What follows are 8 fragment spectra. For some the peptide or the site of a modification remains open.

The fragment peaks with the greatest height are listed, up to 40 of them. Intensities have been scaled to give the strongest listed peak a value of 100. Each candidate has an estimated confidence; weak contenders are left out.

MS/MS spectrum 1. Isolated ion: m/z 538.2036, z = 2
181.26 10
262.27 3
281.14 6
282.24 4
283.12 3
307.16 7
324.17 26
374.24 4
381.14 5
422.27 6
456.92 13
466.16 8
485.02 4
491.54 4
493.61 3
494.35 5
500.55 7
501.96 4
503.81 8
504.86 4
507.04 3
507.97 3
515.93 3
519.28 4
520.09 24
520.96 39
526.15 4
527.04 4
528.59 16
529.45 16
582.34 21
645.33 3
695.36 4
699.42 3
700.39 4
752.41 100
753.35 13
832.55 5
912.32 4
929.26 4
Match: none found
Neutral mass: 1074.393 Da

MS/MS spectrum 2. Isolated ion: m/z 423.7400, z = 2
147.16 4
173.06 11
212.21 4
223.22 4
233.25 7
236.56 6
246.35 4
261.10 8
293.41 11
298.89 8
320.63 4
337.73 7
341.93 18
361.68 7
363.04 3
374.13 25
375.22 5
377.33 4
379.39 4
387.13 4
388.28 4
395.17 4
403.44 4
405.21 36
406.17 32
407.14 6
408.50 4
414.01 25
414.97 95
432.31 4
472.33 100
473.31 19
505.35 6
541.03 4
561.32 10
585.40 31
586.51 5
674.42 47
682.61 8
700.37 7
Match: ATLEWVK
Certainty: 95%
Modifications: none | Precursor mass error: +0.9 ppm | Neutral mass: 845.465 Da
Fragment assignments: 147.16 y(1), 432.31 y(3), 561.32 y(4), 674.42 y(5), 337.73 y(5)^2, 173.06 b(2), 700.37 b(6), 414.97 parent-H2O^2

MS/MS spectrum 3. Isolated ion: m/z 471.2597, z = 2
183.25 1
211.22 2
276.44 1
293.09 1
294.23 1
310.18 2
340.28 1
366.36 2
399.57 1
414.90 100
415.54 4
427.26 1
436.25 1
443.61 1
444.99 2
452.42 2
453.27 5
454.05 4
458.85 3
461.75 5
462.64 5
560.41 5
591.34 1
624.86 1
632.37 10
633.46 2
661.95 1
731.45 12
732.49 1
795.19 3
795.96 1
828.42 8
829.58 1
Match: IPVC(+57.02)PVEK
Certainty: 90%
Modifications: carbamidomethylation on C4 | Precursor mass error: -0.4 ppm | Neutral mass: 940.505 Da
Fragment assignments: 632.37 y(5), 731.45 y(6), 366.36 y(6)^2, 828.42 y(7), 414.90 y(7)^2, 452.42 b(4)-H2O, 453.27 b(4)-NH3, 633.46 y(5) isotope, 732.49 y(6) isotope, 829.58 y(7) isotope

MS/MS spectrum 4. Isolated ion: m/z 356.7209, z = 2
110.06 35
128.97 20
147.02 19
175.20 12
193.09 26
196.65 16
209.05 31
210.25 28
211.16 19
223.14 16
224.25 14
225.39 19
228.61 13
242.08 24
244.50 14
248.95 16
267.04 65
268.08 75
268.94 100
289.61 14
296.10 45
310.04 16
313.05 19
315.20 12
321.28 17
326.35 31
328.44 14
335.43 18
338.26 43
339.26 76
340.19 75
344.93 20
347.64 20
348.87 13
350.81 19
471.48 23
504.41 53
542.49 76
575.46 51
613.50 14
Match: VAAPNLK
Certainty: 80%
Neutral mass: 711.427 Da
Fragment assignments: 147.02 y(1), 471.48 y(4), 542.49 y(5), 613.50 y(6), 242.08 b(3), 339.26 b(4), 321.28 b(4)-H2O, 347.64 parent-H2O^2

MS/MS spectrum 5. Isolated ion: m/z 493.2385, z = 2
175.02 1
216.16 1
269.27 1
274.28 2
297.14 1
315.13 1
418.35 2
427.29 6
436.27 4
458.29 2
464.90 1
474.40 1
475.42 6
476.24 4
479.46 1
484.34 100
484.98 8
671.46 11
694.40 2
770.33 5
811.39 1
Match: not identified
Neutral mass: 984.462 Da

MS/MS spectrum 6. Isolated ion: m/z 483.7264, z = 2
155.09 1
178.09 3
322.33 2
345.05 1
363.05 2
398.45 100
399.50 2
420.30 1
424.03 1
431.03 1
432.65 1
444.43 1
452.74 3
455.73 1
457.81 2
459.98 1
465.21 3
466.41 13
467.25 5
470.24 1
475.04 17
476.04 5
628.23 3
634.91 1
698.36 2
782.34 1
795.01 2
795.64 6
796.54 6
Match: GNPM(+15.99)QTFR
Certainty: 55%
Neutral mass: 965.438 Da
Fragment assignments: 322.33 y(2), 698.36 y(5), 795.64 y(6), 398.45 y(6)^2, 628.23 b(6)-NH3, 475.04 parent-H2O^2

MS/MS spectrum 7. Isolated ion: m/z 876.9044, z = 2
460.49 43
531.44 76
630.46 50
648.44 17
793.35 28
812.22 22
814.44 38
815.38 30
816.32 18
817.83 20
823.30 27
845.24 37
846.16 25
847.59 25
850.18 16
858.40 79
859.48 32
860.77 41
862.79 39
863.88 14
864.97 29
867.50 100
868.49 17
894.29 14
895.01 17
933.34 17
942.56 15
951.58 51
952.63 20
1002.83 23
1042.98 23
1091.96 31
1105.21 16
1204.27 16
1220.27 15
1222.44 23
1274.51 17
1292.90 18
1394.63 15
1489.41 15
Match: unassigned
Neutral mass: 1751.794 Da

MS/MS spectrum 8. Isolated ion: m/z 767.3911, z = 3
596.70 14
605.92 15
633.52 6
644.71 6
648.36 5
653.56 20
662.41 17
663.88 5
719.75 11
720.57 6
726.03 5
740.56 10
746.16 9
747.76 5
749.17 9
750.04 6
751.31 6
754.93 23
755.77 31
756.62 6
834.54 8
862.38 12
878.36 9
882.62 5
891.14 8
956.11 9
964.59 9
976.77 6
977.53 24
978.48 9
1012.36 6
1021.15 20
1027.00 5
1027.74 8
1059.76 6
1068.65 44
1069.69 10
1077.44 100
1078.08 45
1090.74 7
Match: no reliable match
Neutral mass: 2299.151 Da

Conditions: Organism of origin: Verticillium longisporum. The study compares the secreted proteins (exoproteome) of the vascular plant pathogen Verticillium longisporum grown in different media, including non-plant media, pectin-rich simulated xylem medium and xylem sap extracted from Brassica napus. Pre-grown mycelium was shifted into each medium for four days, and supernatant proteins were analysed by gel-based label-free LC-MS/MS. The sample: strain: Vl43; material: culture supernatant (exoproteome); medium: simulated xylem medium; time: 4 days in test medium after 4 days pre-culture. Proteins were digested with trypsin. Run on LTQ Orbitrap Velos, fragmented with CID. MS2 resolution: low (0.5 m/z tolerance).